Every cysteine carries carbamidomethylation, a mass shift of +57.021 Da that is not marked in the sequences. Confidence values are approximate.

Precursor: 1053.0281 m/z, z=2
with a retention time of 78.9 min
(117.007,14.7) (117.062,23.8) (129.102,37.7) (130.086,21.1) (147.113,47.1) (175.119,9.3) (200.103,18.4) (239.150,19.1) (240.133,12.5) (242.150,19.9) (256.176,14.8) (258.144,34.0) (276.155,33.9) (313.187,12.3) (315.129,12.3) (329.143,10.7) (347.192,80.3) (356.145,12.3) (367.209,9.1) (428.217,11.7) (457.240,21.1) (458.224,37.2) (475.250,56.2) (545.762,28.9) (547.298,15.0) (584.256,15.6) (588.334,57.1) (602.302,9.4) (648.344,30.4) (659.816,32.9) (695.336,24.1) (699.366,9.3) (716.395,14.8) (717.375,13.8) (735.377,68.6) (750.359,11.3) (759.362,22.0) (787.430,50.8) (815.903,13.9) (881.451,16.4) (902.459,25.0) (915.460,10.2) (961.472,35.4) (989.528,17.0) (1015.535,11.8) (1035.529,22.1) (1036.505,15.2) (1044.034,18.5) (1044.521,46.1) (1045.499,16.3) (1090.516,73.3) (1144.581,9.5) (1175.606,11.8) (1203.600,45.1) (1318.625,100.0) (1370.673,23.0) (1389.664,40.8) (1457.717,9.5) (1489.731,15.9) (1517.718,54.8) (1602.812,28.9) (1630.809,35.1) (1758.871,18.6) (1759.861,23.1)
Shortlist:
1. VRQYTSPEEIDAQLQAEK - 99%
Formula: C90H145N25O33; Explained intensity: 89%; Cleavages seen: 14 of 17; Taxon: Mus musculus
Labelled peaks:
- y1-H2O, 129.102
- y1-NH3, 130.086
- y1, 147.113
- int. AQ, 200.103
- b2-NH3, 239.150
- int. QL, 242.150
- b2, 256.176
- y2-H2O, 258.144
- y2, 276.155
- int. AQL, 313.187
- int. DAQ, 315.129
- int. QAE, 329.143
- y3, 347.192
- int. PEE, 356.145
- b3-NH3, 367.209
- y4-H2O, 457.240
- y4-NH3, 458.224
- y4, 475.250
- b9^2, 545.762
- b4, 547.298
- int. PEEID, 584.256
- y5, 588.334
- b10^2, 602.302
- b5, 648.344
- b11^2, 659.816
- b12^2, 695.336
- y6-NH3, 699.366
- y6, 716.395
- b6, 735.377
- b13-H2O^2, 750.359
- b13^2, 759.362
- y7, 787.430
- b14^2, 815.903
- y8, 902.459
- b16^2, 915.460
- b8, 961.472
- y9, 1015.535
- precursor-NH3^2, 1044.521
- b9, 1090.516
- y10, 1144.581
- a10, 1175.606
- b10, 1203.600
- b11, 1318.625
- y12, 1370.673
- b12, 1389.664
- y13, 1457.717
- a13, 1489.731
- b13, 1517.718
- a14, 1602.812
- b14, 1630.809
- b15, 1758.871
- b15 13C, 1759.861

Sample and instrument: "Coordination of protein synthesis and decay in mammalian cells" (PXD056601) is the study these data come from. The sample was sourced from Mus musculus. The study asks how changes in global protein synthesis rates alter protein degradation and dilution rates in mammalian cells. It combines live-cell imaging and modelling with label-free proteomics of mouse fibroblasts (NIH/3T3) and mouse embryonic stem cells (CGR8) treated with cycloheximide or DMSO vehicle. Digestion was done with trypsin. Fragmentation was carried out by HCD, with Orbitrap Exploris 480 as the instrument.